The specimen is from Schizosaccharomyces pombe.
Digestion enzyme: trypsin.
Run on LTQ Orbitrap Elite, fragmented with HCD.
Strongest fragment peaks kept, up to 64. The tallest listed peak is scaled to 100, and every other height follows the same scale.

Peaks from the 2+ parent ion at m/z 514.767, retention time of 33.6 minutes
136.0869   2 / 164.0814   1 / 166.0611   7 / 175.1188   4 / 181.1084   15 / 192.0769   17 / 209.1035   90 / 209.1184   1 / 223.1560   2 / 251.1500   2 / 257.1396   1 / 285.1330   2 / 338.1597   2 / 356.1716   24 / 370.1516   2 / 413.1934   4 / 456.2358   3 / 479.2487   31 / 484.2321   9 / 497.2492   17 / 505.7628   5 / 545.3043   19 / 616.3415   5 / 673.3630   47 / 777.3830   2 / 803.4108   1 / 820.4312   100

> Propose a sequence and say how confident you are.
AHFGAPSSVR (confidence 99%)

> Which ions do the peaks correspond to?
175.1188 y1, 181.1084 a2, 209.1035 b2, 257.1396 internal HF-CO, 285.1330 internal HF, 338.1597 b3-H2O, 356.1716 b3, 413.1934 b4, 456.2358 a5, 479.2487 y9++, 484.2321 b5, 505.7628 precursor-H2O++, 545.3043 y5, 616.3415 y6, 673.3630 y7, 803.4108 y8-NH3, 820.4312 y8

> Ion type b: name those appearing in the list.
b2, b3, b4 and b5.

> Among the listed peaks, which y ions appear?
y1, y5, y6, y7, y8 and y9.

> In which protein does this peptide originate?
Large ribosomal subunit protein uL24 (rpl26, P78946), residues 17 to 26.